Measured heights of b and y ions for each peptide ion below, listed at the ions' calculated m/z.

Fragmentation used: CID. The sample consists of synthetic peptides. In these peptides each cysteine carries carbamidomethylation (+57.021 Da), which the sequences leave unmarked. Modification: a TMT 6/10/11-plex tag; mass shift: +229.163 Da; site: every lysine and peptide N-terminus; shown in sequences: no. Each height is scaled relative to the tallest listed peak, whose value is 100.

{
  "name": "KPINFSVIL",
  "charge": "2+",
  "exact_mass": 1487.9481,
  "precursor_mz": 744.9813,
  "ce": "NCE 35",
  "mz": [456.308, 529.842, 573.358, 587.428, 622.892, 679.434, 797.565, 902.535, 911.608, 1058.676, 1145.708, 1244.777],
  "intensity": [4.0, 8.0, 46.0, 12.0, 100.0, 98.0, 2.0, 2.0, 2.0, 2.0, 2.0, 4.0],
  "assignment": ["b4++", "b5++", "b6++", "b1+", "b7++", "b8++", "b3+", "y8+", "b4+", "b5+", "b6+", "b7+"]
}

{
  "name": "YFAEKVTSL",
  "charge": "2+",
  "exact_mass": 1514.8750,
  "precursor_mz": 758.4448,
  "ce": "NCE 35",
  "mz": [393.234, 540.302, 549.323, 598.858, 611.339, 649.381, 692.897, 740.382, 776.508, 905.551, 976.588, 1097.640, 1123.656, 1196.708],
  "intensity": [26.0, 19.0, 67.0, 100.0, 12.0, 75.0, 80.0, 43.0, 26.0, 14.0, 27.0, 3.0, 39.0, 3.0],
  "assignment": ["b1+", "b2+", "b5++", "b6++", "b3+", "b7++", "b8++", "b4+", "y5+", "y6+", "y7+", "b5+", "y8+", "b6+"]
}

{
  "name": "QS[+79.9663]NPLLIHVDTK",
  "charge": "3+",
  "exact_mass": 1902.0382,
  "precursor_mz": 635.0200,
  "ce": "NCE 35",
  "mz": [346.213, 358.229, 376.276, 414.742, 471.285, 477.323, 525.227, 527.827, 584.369, 592.350, 606.821, 639.270, 656.355, 689.916, 691.419, 713.868, 736.323, 764.392, 773.416, 828.478, 849.407, 941.562, 962.491, 1054.646, 1075.575],
  "intensity": [1.0, 4.0, 21.0, 46.0, 12.0, 37.0, 5.0, 8.0, 4.0, 100.0, 95.0, 7.0, 33.0, 27.0, 72.0, 17.0, 1.0, 5.0, 2.0, 37.0, 13.0, 7.0, 24.0, 3.0, 39.0],
  "assignment": ["y4++", "b1+", "y1+", "y5++", "y6++", "y2+", "b2+", "y7++", "y8++", "y3+", "b8++", "b3+", "b9++", "y10++", "y4+", "b10++", "b4+", "b11++", "y11++", "y5+", "b5+", "y6+", "b6+", "y7+", "b7+"]
}

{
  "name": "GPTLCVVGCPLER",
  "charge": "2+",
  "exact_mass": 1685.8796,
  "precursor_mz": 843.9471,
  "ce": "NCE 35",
  "mz": [287.192, 304.162, 366.179, 384.244, 415.713, 417.246, 485.292, 514.298, 598.376, 652.328, 674.329, 700.855, 731.350, 758.407, 830.419, 857.475, 929.487, 956.544, 1013.565, 1089.518, 1173.596, 1202.602, 1303.650, 1383.733, 1400.703, 1512.775],
  "intensity": [36.1, 2.4, 2.4, 10.8, 2.4, 2.4, 38.5, 61.4, 51.8, 2.4, 19.3, 15.7, 100.0, 62.6, 62.6, 61.4, 36.1, 80.7, 25.3, 50.6, 56.6, 14.5, 4.8, 6.0, 13.3, 16.9],
  "assignment": ["b1+", "y2+", "y6++", "b2+", "y7++", "y3+", "b3+", "y4+", "b4+", "y11++", "y5+", "y12++", "y6+", "b5+", "y7+", "b6+", "y8+", "b7+", "b8+", "y9+", "b9+", "y10+", "y11+", "b11+", "y12+", "b12+"]
}

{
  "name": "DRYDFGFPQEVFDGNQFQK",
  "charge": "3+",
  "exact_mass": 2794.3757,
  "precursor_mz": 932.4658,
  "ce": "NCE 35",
  "mz": [345.197, 376.276, 390.234, 463.732, 475.766, 492.243, 501.298, 504.334, 533.280, 565.777, 606.814, 614.303, 651.403, 664.362, 678.333, 720.870, 742.854, 779.461, 784.899, 792.388, 833.425, 865.922, 893.504, 906.960, 926.457, 935.470, 950.526, 951.947, 983.478, 1008.968, 1065.553, 1066.518, 1072.997, 1130.547, 1146.532, 1148.050, 1210.561, 1212.621, 1226.100, 1227.600, 1311.689, 1355.658, 1440.732, 1484.701, 1568.791, 1583.769, 1665.843, 1730.838, 1845.865, 1902.886],
  "intensity": [6.0, 18.0, 12.0, 2.0, 1.0, 4.0, 1.0, 12.0, 2.0, 9.0, 10.0, 7.0, 21.0, 6.0, 12.0, 5.0, 45.0, 31.0, 3.0, 51.0, 19.0, 29.0, 11.0, 12.0, 2.0, 1.0, 100.0, 38.0, 4.0, 10.0, 28.0, 11.0, 15.0, 32.0, 9.0, 3.0, 8.0, 32.0, 21.0, 6.0, 8.0, 3.0, 5.0, 6.0, 1.0, 8.0, 2.0, 4.0, 2.0, 2.0],
  "assignment": ["b1+", "y1+", "y4++", "b5++", "y6++", "b6++", "b2+", "y2+", "y7++", "b7++", "y8++", "b8++", "y3+", "b3+", "b9++", "y10++", "b10++", "y4+", "y11++", "b11++", "y12++", "b12++", "y5+", "y13++", "b5+", "y14++", "y6+", "b14++", "b6+", "b15++", "y7+", "y16++", "b16++", "b7+", "b17++", "y17++", "b18++", "y8+", "y18++", "b8+", "y9+", "b9+", "y10+", "b10+", "y11+", "b11+", "y12+", "b12+", "b13+", "b14+"]
}

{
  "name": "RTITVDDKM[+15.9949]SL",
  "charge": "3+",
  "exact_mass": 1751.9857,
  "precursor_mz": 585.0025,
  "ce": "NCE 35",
  "mz": [219.134, 244.163, 300.705, 351.229, 366.169, 386.271, 400.763, 458.277, 487.319, 515.790, 526.778, 577.302, 600.403, 633.844, 684.368, 694.419, 701.451, 723.427, 767.937, 800.519, 811.453, 838.454, 915.546, 953.481, 1030.573],
  "intensity": [1.0, 3.0, 2.0, 3.0, 2.0, 6.0, 9.0, 100.0, 5.0, 55.0, 8.0, 4.0, 1.0, 2.0, 4.0, 10.0, 4.0, 22.0, 13.0, 20.0, 5.0, 21.0, 3.0, 3.0, 2.0],
  "assignment": ["y2+", "b2++", "b3++", "b4++", "y3+", "b1+", "b5++", "b6++", "b2+", "b7++", "y7++", "y8++", "b3+", "y9++", "y10++", "b8++", "b4+", "y4+", "b9++", "b5+", "b10++", "y5+", "b6+", "y6+", "b7+"]
}

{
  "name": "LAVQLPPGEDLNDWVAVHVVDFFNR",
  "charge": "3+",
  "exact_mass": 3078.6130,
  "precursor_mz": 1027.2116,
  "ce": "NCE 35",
  "mz": [343.254, 414.291, 436.230, 513.360, 517.264, 566.799, 583.299, 602.317, 641.418, 651.851, 698.326, 744.891, 754.502, 797.394, 802.404, 851.555, 859.426, 896.462, 915.968, 973.481, 1005.629, 1033.521, 1038.003, 1066.513, 1092.586, 1115.040, 1132.590, 1134.672, 1142.120, 1163.566, 1191.655, 1203.627, 1220.108, 1249.699, 1284.138, 1302.695, 1322.702, 1333.672, 1362.783, 1369.190, 1396.236, 1453.258, 1476.826, 1488.775, 1591.853, 1603.802, 1717.844, 1777.932, 1877.001],
  "intensity": [5.0, 7.0, 2.0, 14.0, 11.0, 4.0, 44.0, 8.0, 35.0, 4.0, 14.0, 8.0, 100.0, 28.0, 2.0, 4.0, 4.0, 25.0, 13.0, 5.0, 6.0, 15.0, 1.0, 2.0, 21.0, 2.0, 13.0, 11.0, 16.0, 48.0, 15.0, 29.0, 6.0, 58.0, 2.0, 13.0, 4.0, 6.0, 4.0, 9.0, 4.0, 5.0, 2.0, 4.0, 17.0, 2.0, 2.0, 1.0, 2.0],
  "assignment": ["b1+", "b2+", "y3+", "b3+", "y8++", "y9++", "y4+", "y10++", "b4+", "y11++", "y5+", "y12++", "b5+", "y6+", "y13++", "b6+", "y14++", "y7+", "y15++", "y16++", "b8+", "y8+", "y17++", "y18++", "b18++", "y19++", "y9+", "b9+", "b19++", "y20++", "b20++", "y10+", "y21++", "b10+", "y22++", "y11+", "b22++", "y23++", "b11+", "y24++", "b23++", "b24++", "b12+", "y12+", "b13+", "y13+", "y14+", "b14+", "b15+"]
}

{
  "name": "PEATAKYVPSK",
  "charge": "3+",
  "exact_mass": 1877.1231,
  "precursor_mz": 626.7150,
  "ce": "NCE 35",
  "mz": [376.276, 456.266, 463.308, 527.303, 528.826, 560.361, 590.379, 610.358, 659.892, 676.421, 699.387, 708.419, 711.940, 751.935, 776.461, 822.492, 1318.777],
  "intensity": [10.0, 9.0, 4.0, 5.0, 19.0, 75.0, 3.0, 54.0, 100.0, 7.0, 3.0, 1.0, 19.0, 3.0, 2.0, 7.0, 3.0],
  "assignment": ["y1+", "b2+", "y2+", "b3+", "b6++", "y3+", "y6++", "b7++", "b8++", "y8++", "b5+", "b9++", "y9++", "b10++", "y10++", "y5+", "b8+"]
}

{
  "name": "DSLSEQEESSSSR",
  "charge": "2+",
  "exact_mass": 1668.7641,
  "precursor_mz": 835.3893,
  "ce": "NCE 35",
  "mz": [262.151, 345.197, 349.183, 432.229, 436.215, 523.247, 545.313, 563.236, 632.345, 652.290, 761.388, 781.332, 889.446, 909.391, 1018.489, 1038.433, 1125.465, 1147.532, 1234.564, 1238.550, 1321.596, 1325.582, 1408.628, 1495.660],
  "intensity": [2.0, 64.0, 5.0, 40.0, 9.0, 73.0, 48.0, 2.0, 41.0, 67.0, 80.0, 22.0, 54.0, 57.0, 82.0, 27.0, 76.0, 88.0, 20.0, 28.0, 11.0, 100.0, 7.0, 17.0],
  "assignment": ["y2+", "b1+", "y3+", "b2+", "y4+", "y5+", "b3+", "y10++", "b4+", "y6+", "b5+", "y7+", "b6+", "y8+", "b7+", "y9+", "y10+", "b8+", "b9+", "y11+", "b10+", "y12+", "b11+", "b12+"]
}

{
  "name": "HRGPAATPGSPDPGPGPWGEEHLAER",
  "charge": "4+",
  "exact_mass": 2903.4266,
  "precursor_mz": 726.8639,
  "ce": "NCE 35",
  "mz": [375.199, 376.181, 460.767, 470.728, 488.283, 542.285, 561.292, 563.767, 581.320, 593.643, 612.294, 625.342, 640.805, 655.669, 662.310, 674.676, 677.404, 687.360, 689.331, 695.992, 717.842, 719.671, 743.350, 754.384, 764.397, 766.368, 806.391, 841.434, 844.086, 883.427, 910.779, 915.924, 920.526, 940.448, 1011.511, 1223.580, 1280.602],
  "intensity": [2.0, 2.0, 2.0, 1.0, 2.0, 3.0, 2.0, 1.0, 3.0, 1.0, 5.0, 2.0, 2.0, 1.0, 2.0, 2.0, 1.0, 100.0, 19.0, 3.0, 7.0, 2.0, 1.0, 2.0, 10.0, 42.0, 2.0, 8.0, 2.0, 2.0, 1.0, 2.0, 1.0, 4.0, 2.0, 3.0, 1.0],
  "assignment": ["y3+", "y9+++", "b7++", "y8++", "y4+", "b15+++", "b16+++", "y9++", "b10++", "b17+++", "y10++", "y5+", "y11++", "b18+++", "y19+++", "b19+++", "b4+", "b12++", "y12++", "y20+++", "y13++", "y21+++", "y22+++", "y6+", "b14++", "y14++", "b22+++", "b16++", "b23+++", "y7+", "b25+++", "y17++", "b7+", "y8+", "b19++", "y10+", "y11+"]
}

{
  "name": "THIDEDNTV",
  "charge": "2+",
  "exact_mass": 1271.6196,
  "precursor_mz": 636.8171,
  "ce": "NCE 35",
  "mz": [331.218, 348.698, 413.219, 468.277, 470.732, 471.712, 527.754, 577.246, 581.361, 696.388, 825.430, 940.457, 942.416, 1054.500],
  "intensity": [2.2, 4.4, 6.7, 6.7, 6.7, 24.4, 100.0, 2.2, 13.3, 11.1, 6.7, 6.7, 8.9, 2.2],
  "assignment": ["b1+", "b4++", "b5++", "b2+", "b6++", "y8++", "b7++", "y5+", "b3+", "b4+", "b5+", "b6+", "y8+", "b7+"]
}

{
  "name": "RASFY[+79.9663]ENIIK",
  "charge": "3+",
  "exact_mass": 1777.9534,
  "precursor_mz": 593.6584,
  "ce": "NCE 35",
  "mz": [193.639, 229.158, 272.674, 346.208, 376.276, 386.271, 457.308, 467.723, 489.360, 532.244, 544.340, 602.444, 645.808, 691.409, 702.350, 716.487, 845.529, 934.439, 1063.481, 1088.559, 1177.524, 1235.627, 1290.608],
  "intensity": [2.0, 1.0, 6.0, 8.0, 43.0, 4.0, 2.0, 22.0, 100.0, 38.0, 3.0, 14.0, 61.0, 2.0, 17.0, 12.0, 4.0, 1.0, 2.0, 1.0, 3.0, 2.0, 1.0],
  "assignment": ["b1++", "b2++", "b3++", "b4++", "y1+", "b1+", "b2+", "b5++", "y2+", "b6++", "b3+", "y3+", "b8++", "b4+", "b9++", "y4+", "y5+", "b5+", "b6+", "y6+", "b7+", "y7+", "b8+"]
}